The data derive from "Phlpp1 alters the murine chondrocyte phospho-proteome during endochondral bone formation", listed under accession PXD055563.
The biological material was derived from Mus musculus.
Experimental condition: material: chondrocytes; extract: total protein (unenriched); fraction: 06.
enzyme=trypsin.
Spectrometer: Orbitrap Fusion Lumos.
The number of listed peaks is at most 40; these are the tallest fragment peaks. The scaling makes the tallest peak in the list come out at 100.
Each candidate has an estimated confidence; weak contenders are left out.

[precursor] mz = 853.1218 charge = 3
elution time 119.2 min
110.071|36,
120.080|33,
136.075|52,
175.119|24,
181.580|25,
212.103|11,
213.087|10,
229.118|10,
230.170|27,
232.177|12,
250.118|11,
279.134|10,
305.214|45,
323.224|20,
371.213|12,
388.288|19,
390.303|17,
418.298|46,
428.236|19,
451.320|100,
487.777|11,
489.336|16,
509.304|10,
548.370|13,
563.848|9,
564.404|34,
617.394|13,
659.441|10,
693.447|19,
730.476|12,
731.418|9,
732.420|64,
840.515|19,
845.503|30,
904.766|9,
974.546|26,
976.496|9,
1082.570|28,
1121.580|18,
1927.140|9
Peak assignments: 451.320 (y1 +K(+304.21)), 564.404 (y2 +I), 693.447 (y3 +E), 840.515 (y4 +F), 418.298 (b1 +(+304.21)-I), 489.336 (b2 +A), 617.394 (b3 +Q), 732.420 (b4 +D), 845.503 (b5 +L), 974.546 (b6 +E), 1121.580 (b7 +M(+15.99)), 390.303 (a1), 229.118 (int(DL)), 120.080 (Imm-F), 136.075 (Imm-Y), 305.214 (cleaved tag)
Best hit: (+304.21)-IAQDLEM(+15.99)YGVNYFEIK(+304.21)
Confidence in the match: 0.99
Chemical formula: C105[13C]14H183N21[15N]4O34S
Error: +0.2 ppm
Cleavages seen: 11 of 15
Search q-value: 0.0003
From protein: Radixin (Rdx, P26043)
Organism: Mus musculus
Stretches of unproven order: Y8-Y12